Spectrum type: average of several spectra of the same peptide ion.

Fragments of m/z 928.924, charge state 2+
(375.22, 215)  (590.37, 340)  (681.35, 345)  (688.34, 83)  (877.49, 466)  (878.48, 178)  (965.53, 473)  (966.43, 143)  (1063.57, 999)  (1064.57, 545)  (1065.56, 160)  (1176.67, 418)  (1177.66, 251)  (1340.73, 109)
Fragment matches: y5 at 590.37 | b5 at 681.35 | y6-NH3 at 688.34 | y8 at 877.49 | y8 M+1 at 878.48 | y10 at 1063.57 | y10 M+1 at 1064.57 | y11 at 1176.67 | y11 M+1 at 1177.66
First choice: IEDC[+57.0215]YIVSGDDC[+57.0215]VAIK
Match probability: 90%
Not ruled out: none close
Modified residues: carbamidomethylation on C4 and carbamidomethylation on C12
Monoisotopic mass: 1855.8332 Da
Bonds covered: 4 of 15
Stretches of unproven order: I1-Y5, V7-S8, G9-D11, C12-K16

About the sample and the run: Species of origin: Zea mays. Fragmented using HCD. MS2 resolution: low (0.5 m/z tolerance).